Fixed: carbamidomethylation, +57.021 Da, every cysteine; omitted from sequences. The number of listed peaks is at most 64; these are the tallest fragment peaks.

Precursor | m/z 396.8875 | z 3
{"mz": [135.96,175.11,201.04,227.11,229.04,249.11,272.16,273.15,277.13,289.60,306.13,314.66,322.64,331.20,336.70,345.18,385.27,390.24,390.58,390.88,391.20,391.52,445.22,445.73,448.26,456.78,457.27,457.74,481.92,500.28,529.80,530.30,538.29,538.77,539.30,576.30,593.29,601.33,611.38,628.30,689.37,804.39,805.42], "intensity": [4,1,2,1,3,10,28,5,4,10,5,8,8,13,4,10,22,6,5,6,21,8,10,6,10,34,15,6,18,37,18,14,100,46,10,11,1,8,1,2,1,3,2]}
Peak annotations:
175.11: y1
272.16: y2
385.27: y3
500.28: y4
628.30: y5
314.66: y5++
456.78: y8++
538.29: y9++
277.13: b2
689.37: b6
345.18: b6++
804.39: b7
249.11: a2
391.20: precursor-H2O+++
135.96: Y immonium
Suggested sequence: IYRGAQDLPR
P(correct): 99%
Molecular formula: C52H85N17O15; Mass error: -0.4 ppm; Intensity explained: 53%; Backbone bonds with an ion: 7 of 9; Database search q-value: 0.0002; Protein match: Small ribosomal subunit protein uS8 (rpsH, A0A1E7YR32); Protein positions: 86-95; Taxon: Acidithiobacillus caldus; Observed mass: 1187.641 Da

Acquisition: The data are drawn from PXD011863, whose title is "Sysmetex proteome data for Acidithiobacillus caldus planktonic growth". The sample was prepared from Acidithiobacillus caldus. Sample details: material: planktonic cells. The protease used was trypsin. The instrument used was LTQ Orbitrap Elite. MS2 resolution: low (0.5 m/z tolerance).